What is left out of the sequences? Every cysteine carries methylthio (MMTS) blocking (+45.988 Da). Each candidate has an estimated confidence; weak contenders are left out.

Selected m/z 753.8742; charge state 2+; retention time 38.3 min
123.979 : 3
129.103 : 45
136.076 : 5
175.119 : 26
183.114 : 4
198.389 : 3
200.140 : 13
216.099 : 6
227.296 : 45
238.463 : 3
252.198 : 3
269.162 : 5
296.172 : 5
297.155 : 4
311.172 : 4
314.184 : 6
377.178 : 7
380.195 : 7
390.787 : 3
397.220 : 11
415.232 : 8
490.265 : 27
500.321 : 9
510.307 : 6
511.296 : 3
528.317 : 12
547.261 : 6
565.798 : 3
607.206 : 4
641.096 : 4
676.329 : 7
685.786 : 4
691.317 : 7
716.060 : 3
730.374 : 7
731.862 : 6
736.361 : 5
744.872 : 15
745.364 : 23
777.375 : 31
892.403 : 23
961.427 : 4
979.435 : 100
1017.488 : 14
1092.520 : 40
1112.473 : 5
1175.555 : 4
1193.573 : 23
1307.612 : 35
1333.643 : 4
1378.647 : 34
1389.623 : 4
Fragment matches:
ion	m/z
y1+	175.12
b2-NH3+	183.11
b2+	200.14
internal-NT	216.10
b3-H2O+	296.17
b3-NH3+	297.16
b3+	314.18
y3+	377.18
b4-H2O+	397.22
b4+	415.23
y4+	490.27
a5+	500.32
b5-H2O+	510.31
b5+	528.32
y6+	676.33
b7+	730.37
parent-H2O++	744.87
parent-NH3++	745.36
y7+	777.38
y8+	892.40
y9-H2O+	961.43
y9+	979.44
b10+	1017.49
y10+	1092.52
y11-H2O+	1175.56
y11+	1193.57
y12+	1307.61
y13+	1378.65
Candidates, best first:
- KANTISDTADISDR (near certain)
Modified residues: none | Elemental formula: C60H103N19O26 | Monoisotopic mass: 1505.7322 Da | Cleavages seen: 11 of 13 | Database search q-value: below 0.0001 | Neutral mass: 1505.734 Da

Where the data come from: Species sampled: Arabidopsis thaliana. Sample conditions: strain: Col-0; material: seedlings, 7-day-old; extract: streptavidin pull-down of biotinylated proteins, on-bead trypsin digest. Proteolysis was carried out with trypsin. Data were collected with HCD fragmentation on Orbitrap Exploris 480.